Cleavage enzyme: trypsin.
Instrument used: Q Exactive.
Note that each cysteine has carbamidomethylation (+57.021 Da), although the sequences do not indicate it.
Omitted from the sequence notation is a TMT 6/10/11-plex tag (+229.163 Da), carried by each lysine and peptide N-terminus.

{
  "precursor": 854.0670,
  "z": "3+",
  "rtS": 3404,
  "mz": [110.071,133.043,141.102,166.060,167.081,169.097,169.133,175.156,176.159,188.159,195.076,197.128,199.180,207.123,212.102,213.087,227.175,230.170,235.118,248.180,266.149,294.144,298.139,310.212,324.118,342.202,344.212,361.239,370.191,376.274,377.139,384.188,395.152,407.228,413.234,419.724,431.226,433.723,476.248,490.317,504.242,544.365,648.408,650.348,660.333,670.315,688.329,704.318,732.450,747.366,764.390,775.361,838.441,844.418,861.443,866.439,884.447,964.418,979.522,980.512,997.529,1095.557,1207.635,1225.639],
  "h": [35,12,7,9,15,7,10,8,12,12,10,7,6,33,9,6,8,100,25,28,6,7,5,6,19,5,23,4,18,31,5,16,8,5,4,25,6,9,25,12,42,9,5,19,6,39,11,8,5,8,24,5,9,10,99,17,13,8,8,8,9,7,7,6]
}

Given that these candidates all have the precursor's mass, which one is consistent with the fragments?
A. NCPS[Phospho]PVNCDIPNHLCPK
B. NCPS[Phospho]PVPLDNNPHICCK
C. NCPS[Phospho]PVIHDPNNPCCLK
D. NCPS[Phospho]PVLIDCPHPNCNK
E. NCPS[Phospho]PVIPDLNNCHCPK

Option D, NCPS[Phospho]PVLIDCPHPNCNK. The number of matched b and y ions is 5 for A, 4 for B, 4 for C, 10 for D and 4 for E.

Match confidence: 99%
Ions assigned:
110.071	H immonium
133.043	C(cam) immonium
169.133	int PV-CO
197.128	int PV
199.180	int LI-CO
207.123	int PH-CO
212.102	int PN
227.175	int LI
230.170	intact tag
235.118	int PH
310.212	int PVL
342.202	int LID
344.212	b1
376.274	y1
431.226	y5++
476.248	a2
490.317	y2
504.242	b2
650.348	y3
670.315	b4-H3PO4
747.366	y4-NH3
764.390	y4
844.418	y5-NH3
861.443	y5
866.439	b6-H3PO4
964.418	b6
979.522	b7-H3PO4
1095.557	y7
1207.635	b9-H3PO4